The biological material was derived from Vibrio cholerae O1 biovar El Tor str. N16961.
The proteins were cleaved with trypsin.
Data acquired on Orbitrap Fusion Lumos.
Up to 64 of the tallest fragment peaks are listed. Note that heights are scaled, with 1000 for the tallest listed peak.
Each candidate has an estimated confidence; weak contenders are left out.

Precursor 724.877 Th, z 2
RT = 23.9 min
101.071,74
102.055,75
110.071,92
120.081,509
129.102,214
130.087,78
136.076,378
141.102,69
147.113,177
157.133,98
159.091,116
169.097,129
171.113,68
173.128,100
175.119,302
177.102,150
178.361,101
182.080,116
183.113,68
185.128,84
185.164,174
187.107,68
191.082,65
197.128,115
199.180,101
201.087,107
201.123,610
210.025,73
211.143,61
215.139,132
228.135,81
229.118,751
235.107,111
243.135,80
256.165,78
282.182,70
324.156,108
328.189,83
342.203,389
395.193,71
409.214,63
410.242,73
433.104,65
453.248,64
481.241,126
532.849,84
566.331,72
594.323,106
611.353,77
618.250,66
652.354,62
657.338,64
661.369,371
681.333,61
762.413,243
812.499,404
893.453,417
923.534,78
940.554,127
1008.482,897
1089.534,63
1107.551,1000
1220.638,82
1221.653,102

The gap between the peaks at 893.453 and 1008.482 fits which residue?
The residue matching the gap of 115.029 is aspartate (D), residue mass 115.027.

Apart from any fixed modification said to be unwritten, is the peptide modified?
No, there is none to report.

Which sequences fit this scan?
  DLIVDMTPFIER (99%)

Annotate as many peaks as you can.
175.119 = y1, 661.369 = y5, 762.413 = y6, 893.453 = y7, 1008.482 = y8, 1107.551 = y9, 1220.638 = y10, 229.118 = b2, 342.203 = b3, 1089.534 = y9-H2O, 201.123 = a2, 215.139 = internal IE-CO, 243.135 = internal IE, 328.189 = internal IVD, 102.055 = Imm-E, 120.081 = Imm-F

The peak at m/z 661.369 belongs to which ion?
The annotation at m/z 661.369 is y5, which stands for the last 5 residues (PFIER), charge 1+.

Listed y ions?
y1, y5, y6, y7, y8, y9 and y10.

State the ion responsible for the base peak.
mz=1107.551; ion=y9; description=the last 9 residues (VDMTPFIER), charge 1+